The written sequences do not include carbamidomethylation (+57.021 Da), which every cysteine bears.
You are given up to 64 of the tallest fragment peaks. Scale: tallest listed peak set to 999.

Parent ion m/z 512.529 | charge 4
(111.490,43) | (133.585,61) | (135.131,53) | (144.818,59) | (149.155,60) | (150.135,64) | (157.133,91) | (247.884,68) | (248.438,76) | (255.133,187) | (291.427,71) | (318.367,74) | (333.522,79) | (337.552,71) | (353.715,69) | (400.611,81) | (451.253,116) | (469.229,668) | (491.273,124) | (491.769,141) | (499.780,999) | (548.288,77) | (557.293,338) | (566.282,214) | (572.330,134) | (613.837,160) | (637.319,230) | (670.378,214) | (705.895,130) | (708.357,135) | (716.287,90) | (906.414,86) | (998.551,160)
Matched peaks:
572.330 y4
451.253 y7^2+ +SNK
998.551 y8 +P
499.780 y8^2+
333.522 y8^3+
557.293 y9^2+ +D
613.837 y10^2+ +L
670.378 y11^2+ +L
705.895 y12^2+ +A
255.133 b2 +[+26.0157]-ID
469.229 b4 +VD
566.282 b5 +P
637.319 b6 +A
708.357 b7 +A
548.288 y9-H2O^2+
Proposed peptides: {"[+26.0157]-IDVDPAALLDPSNKFHLR": 0.90}
Mods: an acetaldehyde adduct on the N-terminus | Intensity explained: 74% | Bond coverage: 10 of 17 | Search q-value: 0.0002 | Measured neutral mass: 2046.087 Da | Order not shown by the fragments: I1-D2, V3-D4, S12-K14, F15-R18

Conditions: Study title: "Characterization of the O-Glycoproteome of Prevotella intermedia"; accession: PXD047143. The sample under study is from Prevotella intermedia ATCC 25611 = DSM 20706. Proteins were digested with trypsin. Mass spectrometer used: Orbitrap Fusion Lumos.